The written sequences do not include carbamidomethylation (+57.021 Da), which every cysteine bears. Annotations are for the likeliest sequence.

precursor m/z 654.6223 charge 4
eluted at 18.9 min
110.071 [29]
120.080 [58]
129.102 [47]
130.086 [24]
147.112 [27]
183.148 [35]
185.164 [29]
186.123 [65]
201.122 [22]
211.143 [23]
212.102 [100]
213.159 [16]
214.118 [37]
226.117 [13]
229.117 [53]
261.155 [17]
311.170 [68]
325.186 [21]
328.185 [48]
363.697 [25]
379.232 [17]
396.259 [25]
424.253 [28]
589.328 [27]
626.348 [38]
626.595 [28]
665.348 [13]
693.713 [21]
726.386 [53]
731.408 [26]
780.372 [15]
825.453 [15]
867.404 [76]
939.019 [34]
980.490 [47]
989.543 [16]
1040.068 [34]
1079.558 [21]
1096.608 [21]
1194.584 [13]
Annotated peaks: immonium H at 110.071, immonium F at 120.080, y1-18 at 129.102, y1-17 at 130.086, y1 at 147.112, a2 at 183.148, VL-28 internal at 185.164, NV-28 internal at 186.123, DL-28 internal at 201.122, b2 at 211.143, PN internal at 212.102, VL internal at 213.159, NV internal at 214.118, DL internal at 229.117, y2 at 261.155, PNV internal at 311.170, b3 at 325.186, DLV internal at 328.185, y6^2 at 363.697, a4 at 396.259, b4 at 424.253, y5 at 589.328, y16^3 at 626.348, y18^3 at 693.713, y6 at 726.386, y19^3 at 731.408, y7 at 825.453, y16^2 at 939.019, y17^2 at 989.543, y18^2 at 1040.068, y19^2 at 1096.608
Candidate peptides:
1) LPNVLTTPIRPDLVNFVHTNLNK (0.99)
Modifications: none | Theoretical neutral mass: 2614.4595 Da | Precursor error: +0.2 ppm | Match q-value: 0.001 | Protein: Large ribosomal subunit protein uL4 (rpl4, Q54Z69) | Protein positions: 22-44 | Protein's organism: Dictyostelium discoideum | Precursor neutral mass: 2614.460 Da | Residues the ladder does not order: L1-P2, P8-F16, T19-L21

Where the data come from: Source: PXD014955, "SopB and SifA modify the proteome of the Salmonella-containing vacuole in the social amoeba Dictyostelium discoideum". Species listed for the study: Dictyostelium discoideum and Salmonella enterica subsp. enterica serovar Typhimurium str. 14028S. Digestion: trypsin. For these measurements the instrument was Q Exactive and fragmentation was done by HCD.